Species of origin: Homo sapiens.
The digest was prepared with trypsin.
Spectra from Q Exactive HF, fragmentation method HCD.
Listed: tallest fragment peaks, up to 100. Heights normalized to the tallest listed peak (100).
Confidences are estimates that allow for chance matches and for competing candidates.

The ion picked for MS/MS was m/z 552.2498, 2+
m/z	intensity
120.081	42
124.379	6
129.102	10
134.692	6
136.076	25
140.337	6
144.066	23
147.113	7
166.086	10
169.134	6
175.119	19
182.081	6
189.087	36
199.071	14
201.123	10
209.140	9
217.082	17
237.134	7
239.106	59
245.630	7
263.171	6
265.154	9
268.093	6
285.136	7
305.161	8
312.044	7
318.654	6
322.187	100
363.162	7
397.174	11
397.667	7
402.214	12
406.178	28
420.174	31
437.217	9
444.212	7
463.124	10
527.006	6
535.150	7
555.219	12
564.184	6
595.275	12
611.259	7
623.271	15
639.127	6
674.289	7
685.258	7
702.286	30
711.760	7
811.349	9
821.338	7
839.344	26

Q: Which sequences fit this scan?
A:
* DTSNHFHVF, probability 98%

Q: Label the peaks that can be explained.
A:
120.081	imm F
189.087	a2
420.174	b7^2+
702.286	b6
839.344	b7
217.082	b2
199.071	b2-H2O
402.214	y3
555.219	b5
166.086	y1
265.154	y2
811.349	a7
821.338	b7-H2O
444.212	y7^2+
685.258	b6-NH3
674.289	a6

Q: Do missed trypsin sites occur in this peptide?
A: No missed cleavages.

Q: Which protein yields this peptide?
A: Nucleolysin TIAR (TIAL1, Q01085), residues 92 to 100.

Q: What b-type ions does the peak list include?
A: b2, b5, b6 and b7.